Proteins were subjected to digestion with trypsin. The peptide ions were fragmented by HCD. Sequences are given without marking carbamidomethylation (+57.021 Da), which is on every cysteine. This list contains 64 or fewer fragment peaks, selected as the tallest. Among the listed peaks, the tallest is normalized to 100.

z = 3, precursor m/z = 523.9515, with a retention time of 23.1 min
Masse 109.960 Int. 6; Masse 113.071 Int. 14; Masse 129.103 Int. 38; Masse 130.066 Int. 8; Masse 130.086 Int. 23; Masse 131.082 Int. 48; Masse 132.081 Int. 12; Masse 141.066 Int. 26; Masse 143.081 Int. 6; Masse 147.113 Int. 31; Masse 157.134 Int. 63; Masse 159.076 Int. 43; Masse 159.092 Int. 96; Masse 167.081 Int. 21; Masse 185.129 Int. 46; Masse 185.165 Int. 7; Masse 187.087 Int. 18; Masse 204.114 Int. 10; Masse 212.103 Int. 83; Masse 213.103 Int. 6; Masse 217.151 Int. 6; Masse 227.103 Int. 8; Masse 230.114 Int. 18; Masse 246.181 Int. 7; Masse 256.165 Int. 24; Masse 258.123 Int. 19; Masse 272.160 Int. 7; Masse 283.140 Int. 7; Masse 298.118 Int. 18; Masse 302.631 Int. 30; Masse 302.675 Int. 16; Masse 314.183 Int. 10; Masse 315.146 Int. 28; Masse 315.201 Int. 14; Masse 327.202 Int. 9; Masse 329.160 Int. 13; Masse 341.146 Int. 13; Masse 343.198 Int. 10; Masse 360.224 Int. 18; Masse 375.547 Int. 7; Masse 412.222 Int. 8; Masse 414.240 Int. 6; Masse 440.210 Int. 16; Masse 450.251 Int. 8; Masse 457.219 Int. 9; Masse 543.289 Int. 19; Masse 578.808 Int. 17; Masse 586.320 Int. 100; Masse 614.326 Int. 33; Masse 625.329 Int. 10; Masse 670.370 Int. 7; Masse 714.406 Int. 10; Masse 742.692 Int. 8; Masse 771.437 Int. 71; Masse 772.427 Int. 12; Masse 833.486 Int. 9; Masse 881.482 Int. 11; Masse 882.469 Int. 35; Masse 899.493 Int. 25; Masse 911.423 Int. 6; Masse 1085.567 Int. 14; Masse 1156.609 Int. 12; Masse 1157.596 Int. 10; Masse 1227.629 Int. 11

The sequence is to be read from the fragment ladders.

Precursor record: m/z 523.9515 | charge 3+ | neutral mass 1568.833 Da.

The y ladder begins at 19.018 (water plus a proton) and is read from the C-terminus:
y1 147.113: +128.095 = K
y2 246.181: +99.068 = V
y3 360.224: +114.043 = N
y5 586.320: +226.096 = a gap that may be E + P (this step gives no order)
y6 714.406: +128.086 = K
y7 771.437: +57.031 = G
y8 899.493: +128.056 = Q
y9 1085.567: +186.074 = W
y10 1156.609: +71.042 = A
Delta (MH+ - last y): 413.23 = residues left unassigned

b series, N-terminal residue first, counted from a proton (1.007):
b2 159.076: +158.069 = a gap that may be A + S, or G + T (this step gives no order)
b3 230.114: +71.038 = A
b4 343.198: +113.084 = L/I
b5 414.240: +71.042 = A

Putting the steps together: (158.069 Da)ALAAWQGK(226.096 Da)NVK. This is not a full sequence. Any L could be I.

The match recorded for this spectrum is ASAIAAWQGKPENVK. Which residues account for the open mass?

158.069 = AS (calculated 158.069)
226.096 = PE (calculated 226.095)
Whole peptide: calculated 1568.831 Da, measured 1568.833.

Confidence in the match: 99%
Matched peaks: y1-18 129.10, y1-17 130.09, a2 131.08, b2-18 141.07, internal-AA 143.08, y1 147.11, internal-AI-28 157.13, b2 159.08, imm W 159.09, internal-AI 185.13, b3-18 212.10, internal-PE 227.10, b3 230.11, y2 246.18, internal-AIA 256.17, internal-AW 258.12, internal-SAI 272.16, internal-QGK 314.18, internal-WQ 315.15, a4 315.20, internal-AIAA 327.20, internal-AAW 329.16, internal-PEN 341.15, b4 343.20, y3 360.22, internal-GKPE 412.22, b5 414.24, y8^2+ 450.25, internal-AAWQ 457.22, y9^2+ 543.29, y10^2+ 578.81, y5 586.32, y11^2+ 614.33, y6 714.41, y7 771.44, y8-18 881.48, y8-17 882.47, y8 899.49, y9 1085.57, y10 1156.61